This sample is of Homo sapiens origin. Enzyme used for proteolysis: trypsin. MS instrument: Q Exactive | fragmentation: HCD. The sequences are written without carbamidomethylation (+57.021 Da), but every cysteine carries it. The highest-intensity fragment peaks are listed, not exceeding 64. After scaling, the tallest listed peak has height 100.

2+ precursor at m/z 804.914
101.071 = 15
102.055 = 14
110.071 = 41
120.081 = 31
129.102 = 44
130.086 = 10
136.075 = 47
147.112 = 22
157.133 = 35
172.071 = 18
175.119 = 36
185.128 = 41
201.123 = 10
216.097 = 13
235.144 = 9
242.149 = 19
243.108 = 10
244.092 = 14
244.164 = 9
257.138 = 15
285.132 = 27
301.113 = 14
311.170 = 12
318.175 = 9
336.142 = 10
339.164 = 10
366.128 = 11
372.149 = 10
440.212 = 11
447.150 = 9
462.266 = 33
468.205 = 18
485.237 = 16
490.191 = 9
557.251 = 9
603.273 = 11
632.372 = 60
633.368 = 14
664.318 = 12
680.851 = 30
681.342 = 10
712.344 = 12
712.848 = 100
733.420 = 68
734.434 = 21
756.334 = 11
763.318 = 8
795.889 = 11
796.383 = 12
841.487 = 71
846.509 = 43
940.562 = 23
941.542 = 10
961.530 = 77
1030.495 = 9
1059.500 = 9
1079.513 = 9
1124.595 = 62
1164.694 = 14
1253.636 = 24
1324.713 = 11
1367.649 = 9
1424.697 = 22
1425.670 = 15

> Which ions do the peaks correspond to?
y(1) (175.119); y(4) (462.266); y(6) (632.372); y(7) (733.420); y(8) (846.509); y(9) (961.530); y(10) (1124.595); y(11) (1253.636); y(13) (1424.697); y(13)^2 (712.848); b(2) (185.128); b(3) (242.149); b(5) (485.237); b(7) (763.318); b(4)-17 (339.164); b(5)-17 (468.205); a(2) (157.133); internal GN (172.071); internal LS (201.123); internal NE-28 (216.097); internal AGN (243.108); internal NE (244.092); internal GNE (301.113); internal AGNE (372.149); Imm-E (102.055); Imm-Y (136.075)

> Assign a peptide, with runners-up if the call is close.
LAGNEYDLTGLSTVR
Confidence: 99%

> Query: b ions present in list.
b2, b3, b5 and b7.